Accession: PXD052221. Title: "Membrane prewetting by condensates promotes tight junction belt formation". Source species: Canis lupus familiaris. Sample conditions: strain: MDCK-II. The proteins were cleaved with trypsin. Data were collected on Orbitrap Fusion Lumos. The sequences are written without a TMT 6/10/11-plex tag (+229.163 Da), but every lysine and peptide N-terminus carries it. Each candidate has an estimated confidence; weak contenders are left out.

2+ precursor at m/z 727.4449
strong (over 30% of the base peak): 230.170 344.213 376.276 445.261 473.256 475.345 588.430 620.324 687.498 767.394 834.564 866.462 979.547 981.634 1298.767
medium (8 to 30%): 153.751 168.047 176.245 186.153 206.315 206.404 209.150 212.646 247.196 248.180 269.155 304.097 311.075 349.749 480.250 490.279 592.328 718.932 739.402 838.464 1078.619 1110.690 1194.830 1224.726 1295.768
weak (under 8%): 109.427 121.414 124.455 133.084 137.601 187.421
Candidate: NEFFVLVK (confidence 99%)
PTMs: only the fixed ones | Elemental formula: C65[13C]8H114N12[15N]2O16 | Error: +0.4 ppm | Matched intensity: 76% | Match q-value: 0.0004 | Observed mass: 1452.875 Da | Residues the ladder does not order: none
Peak labels:
230.17  intact tag
344.21  b1+
376.28  y1+
445.26  a2+
473.26  b2+
475.35  y2+
588.43  y3+
592.33  a3+
620.32  b3+
687.50  y4+
718.93  precursor-NH3++
739.40  a4+
767.39  b4+
834.56  y5+
838.46  a5+
866.46  b5+
979.55  b6+
981.63  y6+
1078.62  b7+